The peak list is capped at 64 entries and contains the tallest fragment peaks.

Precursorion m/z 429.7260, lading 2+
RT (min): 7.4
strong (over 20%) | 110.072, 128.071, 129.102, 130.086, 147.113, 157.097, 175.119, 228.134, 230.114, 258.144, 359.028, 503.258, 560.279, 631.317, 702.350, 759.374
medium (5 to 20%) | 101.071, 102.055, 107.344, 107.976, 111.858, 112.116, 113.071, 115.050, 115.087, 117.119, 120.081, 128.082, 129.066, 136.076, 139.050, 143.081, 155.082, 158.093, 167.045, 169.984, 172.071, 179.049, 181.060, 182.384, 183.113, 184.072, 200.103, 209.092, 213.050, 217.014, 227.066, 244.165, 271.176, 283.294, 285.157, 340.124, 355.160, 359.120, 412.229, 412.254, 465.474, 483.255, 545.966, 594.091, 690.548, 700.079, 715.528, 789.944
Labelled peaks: 101.07 imm(Q); 115.05 int(GG); 115.09 int(AA-CO); 129.07 int(GA); 129.10 a2; 130.09 y1-NH3; 143.08 int(AA); 147.11 y1; 157.10 b2; 172.07 int(GN); 200.10 int(GAA); 228.13 b3; 258.14 y2-NH3; 503.26 y5; 560.28 y6; 631.32 y7; 702.35 y8; 759.37 y9
Ranked matches:
* VGAAGGGNQK - 0.99
Elemental formula: C34H59N13O13
Calculated mass: 857.4355 Da
Error: +2.2 ppm
Protein match: Bm4910 (Bm4910, A0A0K0JGP5)
Protein positions: 93-102
Precursor neutral mass: 857.437 Da

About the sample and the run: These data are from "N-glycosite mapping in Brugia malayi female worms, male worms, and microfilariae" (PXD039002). organism=Brugia malayi. The sample: material: microfilariae; time: microfilariae; treatment: PNGase F deglycosylation in 18O water; extract: total tryptic peptides (no enrichment). Digestion: trypsin. Instrument: Q Exactive; fragmentation: HCD.